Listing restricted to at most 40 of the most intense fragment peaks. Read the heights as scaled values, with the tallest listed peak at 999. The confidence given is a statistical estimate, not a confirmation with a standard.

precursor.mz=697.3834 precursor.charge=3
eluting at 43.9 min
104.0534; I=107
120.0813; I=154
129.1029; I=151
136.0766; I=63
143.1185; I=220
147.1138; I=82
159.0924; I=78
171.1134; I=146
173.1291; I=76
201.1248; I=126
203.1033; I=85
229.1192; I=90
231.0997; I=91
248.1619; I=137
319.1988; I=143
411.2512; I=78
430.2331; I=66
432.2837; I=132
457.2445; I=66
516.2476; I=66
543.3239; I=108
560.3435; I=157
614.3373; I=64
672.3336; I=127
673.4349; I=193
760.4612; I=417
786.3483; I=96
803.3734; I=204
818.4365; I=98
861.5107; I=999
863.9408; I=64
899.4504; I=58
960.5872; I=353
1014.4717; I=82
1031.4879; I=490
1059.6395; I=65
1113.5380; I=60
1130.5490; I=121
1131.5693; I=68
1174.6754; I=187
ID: AVGQTTNMLDVVTSLQLATK
Probability correct: 99%
Modified residues: none; Calculated mass: 2089.1089 Da; Mass error: +9.3 ppm; Bonds covered: 15 of 19; Protein match: UPF0033 domain-containing protein (DVU_1670, Q72BG6); Protein positions: 189-208
Labelled peaks: y8 (861.5107) | b10 (1031.4879) | y7 (760.4612) | y9 (960.5872) | a2 (143.1185) | b8 (803.3734) | y6 (673.4349) | y11 (1174.6754) | y5 (560.3435) | y1-H2O (129.1029) | b2 (171.1134) | y3 (319.1988) | y2 (248.1619) | y4 (432.2837) | b7 (672.3336) | internal VT (201.1248) | b11 (1130.5490) | y5-NH3 (543.3239) | imm M (104.0534) | b8-NH3 (786.3483) | internal LD (229.1192) | internal TT (203.1033) | b10-NH3 (1014.4717) | y1 (147.1138) | internal VT-CO (173.1291) | b5 (457.2445) | internal TSLQ (430.2331) | y10 (1059.6395) | b11-NH3 (1113.5380)

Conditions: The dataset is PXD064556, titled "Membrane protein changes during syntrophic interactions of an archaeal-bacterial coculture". The study's record names Nitratidesulfovibrio vulgaris str. Hildenborough and Methanococcus maripaludis S2. Experimental condition: material: whole cells; medium: CCMA medium, anaerobic, 37 °C; time: stationary phase. The proteins were cleaved with trypsin. Mass spectrometer: Orbitrap Exploris 480. Fragmentation method: HCD.